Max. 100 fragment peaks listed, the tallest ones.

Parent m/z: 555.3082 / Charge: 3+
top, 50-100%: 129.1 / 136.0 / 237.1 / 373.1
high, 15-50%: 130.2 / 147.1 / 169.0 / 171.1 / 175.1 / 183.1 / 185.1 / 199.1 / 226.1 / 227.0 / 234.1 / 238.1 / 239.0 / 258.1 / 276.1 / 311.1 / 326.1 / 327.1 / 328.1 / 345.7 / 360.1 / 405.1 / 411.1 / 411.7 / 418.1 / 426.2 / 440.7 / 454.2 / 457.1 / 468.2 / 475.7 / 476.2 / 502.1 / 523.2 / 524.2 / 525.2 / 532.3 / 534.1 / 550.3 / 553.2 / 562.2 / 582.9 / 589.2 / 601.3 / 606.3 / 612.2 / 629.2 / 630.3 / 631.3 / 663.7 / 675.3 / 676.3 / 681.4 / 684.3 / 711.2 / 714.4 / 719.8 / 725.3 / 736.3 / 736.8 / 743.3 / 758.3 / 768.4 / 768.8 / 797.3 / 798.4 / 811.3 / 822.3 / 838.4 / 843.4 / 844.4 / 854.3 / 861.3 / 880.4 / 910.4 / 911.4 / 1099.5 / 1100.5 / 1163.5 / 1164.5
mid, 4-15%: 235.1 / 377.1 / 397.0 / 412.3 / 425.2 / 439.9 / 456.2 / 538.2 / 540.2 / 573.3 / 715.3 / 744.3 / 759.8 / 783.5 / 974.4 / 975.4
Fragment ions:
m/z 129.1: y1-H2O
m/z 147.1: y1
m/z 226.1: b2
m/z 258.1: y2-H2O
m/z 276.1: y2
m/z 345.7: b6++
m/z 373.1: y3
m/z 454.2: b4
m/z 475.7: b8++
m/z 502.1: y4
m/z 532.3: b9++
m/z 553.2: b5
m/z 601.3: y5
m/z 714.4: y6
m/z 768.4: y13++
m/z 861.3: y7
m/z 974.4: y8
Proposed peptide: KPLDVHLM[Oxidation]IVEPEK (confidence 99%)
Mods: oxidation on M8 | Formula: C75H126N18O22S | Matched intensity: 21% | Cleavages seen: 12 of 13 | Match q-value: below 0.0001 | From protein: Ribulose-phosphate 3-epimerase (rpe, Q111M3) | Species: Trichodesmium erythraeum | Neutral mass: 1662.903 Da

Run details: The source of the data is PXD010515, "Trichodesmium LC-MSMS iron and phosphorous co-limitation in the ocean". The sample comes from Trichodesmium erythraeum IMS101. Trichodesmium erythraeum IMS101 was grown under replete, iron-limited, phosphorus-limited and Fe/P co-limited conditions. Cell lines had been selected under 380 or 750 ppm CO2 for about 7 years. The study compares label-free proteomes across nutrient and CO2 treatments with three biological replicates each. Peptides were produced with trypsin as the protease. Instrument: Orbitrap Fusion. MS2 resolution: low (0.5 m/z tolerance).